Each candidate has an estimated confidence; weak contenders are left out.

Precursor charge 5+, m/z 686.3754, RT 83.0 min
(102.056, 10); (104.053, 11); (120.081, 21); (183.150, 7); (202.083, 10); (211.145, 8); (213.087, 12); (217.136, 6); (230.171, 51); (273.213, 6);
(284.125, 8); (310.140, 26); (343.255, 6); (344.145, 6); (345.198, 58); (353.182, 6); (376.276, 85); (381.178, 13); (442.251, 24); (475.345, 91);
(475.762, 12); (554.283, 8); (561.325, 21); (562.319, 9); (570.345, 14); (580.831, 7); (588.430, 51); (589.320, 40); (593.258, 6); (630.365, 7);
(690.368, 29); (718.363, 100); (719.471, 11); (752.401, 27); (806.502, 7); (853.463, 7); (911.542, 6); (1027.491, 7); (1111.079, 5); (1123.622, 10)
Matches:
1. [TMT6plex]-DPFEPPDAPDK[TMT6plex]PIVEDVTSNSMLVK[TMT6plex] [0.90]
Molecular formula: C145[13C]12H250N31[15N]3O48S
Calculated mass: 3426.8201 Da
Error: +6.0 ppm
Intensity explained: 88%
Bonds covered: 11 of 24
Protein: Titin (Ttn, A2ASS6)
Taxon: Mus musculus
Measured neutral mass: 3426.841 Da
Residues the ladder does not order: P5-D7, A8-D16, V17-N20
Matched peaks: 102.056 = imm(E); 104.053 = imm(M); 120.081 = imm(F); 183.150 = PI-CO internal; 202.083 = SN internal; 211.145 = PI internal; 213.087 = PD internal; 230.171 = intact tag; 284.125 = PDA internal; 310.140 = PPD internal; 344.145 = VED internal; 345.198 = b1; 376.276 = y1; 381.178 = PPDA internal; 442.251 = b2; 475.345 = y2; 554.283 = PIVED internal; 561.325 = a3; 570.345 = PDK[TMT6plex] internal; 588.430 = y3; 589.320 = b3; 593.258 = PPDAPD internal; 690.368 = a4; 718.363 = b4; 719.471 = y4; 806.502 = y5; 853.463 = PDAPDK[TMT6plex] internal; 1027.491 = b7; 1111.079 = b16^2

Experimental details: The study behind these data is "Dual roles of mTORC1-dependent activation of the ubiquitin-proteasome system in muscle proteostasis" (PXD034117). The sample was prepared from Mus musculus. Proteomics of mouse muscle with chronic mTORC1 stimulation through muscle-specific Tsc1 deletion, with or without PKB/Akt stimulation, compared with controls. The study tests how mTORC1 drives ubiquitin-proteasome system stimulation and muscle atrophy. Conditions of this sample: material: skeletal muscle. The peptides come from proteins digested with trypsin. Instrument | Q Exactive HF.